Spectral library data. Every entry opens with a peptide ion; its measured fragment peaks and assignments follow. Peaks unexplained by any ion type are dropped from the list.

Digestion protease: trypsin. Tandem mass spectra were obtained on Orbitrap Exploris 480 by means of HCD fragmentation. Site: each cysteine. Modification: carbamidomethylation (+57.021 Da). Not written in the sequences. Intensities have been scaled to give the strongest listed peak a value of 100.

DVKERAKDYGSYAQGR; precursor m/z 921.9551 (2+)
112.086[3] immonium R-NH3
175.119[10] y1
431.234[3] y4
628.339[5] b5
686.340[18] y12++
738.347[3] y7
750.856[4] y13++
814.908[3] y14++
827.477[9] b7
855.925[4] y15-NH3++
864.443[48] y15++
864.943[61] y15++ isotope
884.382[3] y8-NH3
901.415[96] y8
912.961[23] precursor-H2O++
913.449[100] precursor-NH3++
924.480[3] b8-H2O
925.471[5] b8-NH3
942.499[84] b8
1016.441[7] y9
1144.539[3] y10
1215.581[9] y11
1668.813[3] b15
Match confidence: 0.99

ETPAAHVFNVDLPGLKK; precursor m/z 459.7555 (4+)
102.055[17] a1
110.071[15] immonium H
120.081[58] immonium F
129.102[52] y1-H2O
130.086[7] y1-NH3
147.113[17] y1
203.102[28] a2
213.087[28] b2-H2O
231.095[12] b2
268.165[12] int(LPG)
271.686[68] y5++
275.206[9] y2
328.228[11] y6++
377.191[24] int(PAAH)
402.230[14] y15++++
402.482[18] y15++++ isotope
445.313[20] y4
535.973[14] y15+++
536.308[21] y15+++ isotope
542.365[100] y5
655.450[16] y6
770.474[32] y7
869.544[9] y8
983.585[10] y9
Match confidence: 0.99